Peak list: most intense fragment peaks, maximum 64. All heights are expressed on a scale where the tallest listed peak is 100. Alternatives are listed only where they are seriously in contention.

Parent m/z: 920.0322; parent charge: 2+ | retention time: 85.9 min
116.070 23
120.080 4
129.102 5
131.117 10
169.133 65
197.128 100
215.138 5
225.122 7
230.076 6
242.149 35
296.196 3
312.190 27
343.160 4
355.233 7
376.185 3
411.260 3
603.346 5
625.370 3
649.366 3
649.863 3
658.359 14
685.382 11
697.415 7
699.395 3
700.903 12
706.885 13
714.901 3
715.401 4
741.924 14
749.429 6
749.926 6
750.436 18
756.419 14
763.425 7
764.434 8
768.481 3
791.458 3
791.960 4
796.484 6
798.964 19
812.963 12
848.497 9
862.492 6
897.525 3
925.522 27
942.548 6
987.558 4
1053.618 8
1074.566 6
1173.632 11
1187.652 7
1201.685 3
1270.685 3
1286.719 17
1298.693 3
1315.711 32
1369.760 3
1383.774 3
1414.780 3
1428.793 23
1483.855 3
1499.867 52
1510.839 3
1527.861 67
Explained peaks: y_1 +P = 116.070, y_2 +V = 215.138, y_3 +P = 312.190, y_4 +V = 411.260, b_2 +LQ = 242.149, b_3 +I = 355.233, b_5 +WR = 697.415, b_6 +V = 796.484, b_7 +E = 925.522, b_8 +K = 1053.618, b_10 +FD = 1315.711, b_10++ = 658.359, b_11 +L = 1428.793, b_11++ = 714.901, b_12 +V = 1527.861, b_12++ = 764.434, b_13++ +P = 812.963, b_14++ +V = 862.492, y_2-H2O = 197.128, b_2-NH3 = 225.122, b_10-NH3 = 1298.693, b_12-NH3 = 1510.839, a_6 = 768.481, a_7 = 897.525, a_12 = 1499.867, int. VPV = 296.196, int. FDL = 376.185, immonium F = 120.080, b_11++ 13C = 715.401
Proposed sequence: LQIWRVEKFDLVPVP [very high, 99%]
Elemental formula: C89H139N21O21; Calculated monoisotopic mass: 1838.0454 Da; Bonds covered: 11 of 14; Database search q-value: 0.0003; Measured neutral mass: 1838.050 Da; Order taken from the database: L1-Q2, W4-R5, F9-D10

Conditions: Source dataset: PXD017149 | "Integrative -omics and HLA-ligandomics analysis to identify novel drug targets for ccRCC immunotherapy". This sample is of Homo sapiens origin. Recorded for this sample: material: tumor tissue; clinical group: clear cell renal cell carcinoma; extract: HLA class II peptides (Tü39 and L243 immunoprecipitation). Undigested sample; no protease applied. Instrument and fragmentation method: LTQ Orbitrap, HCD.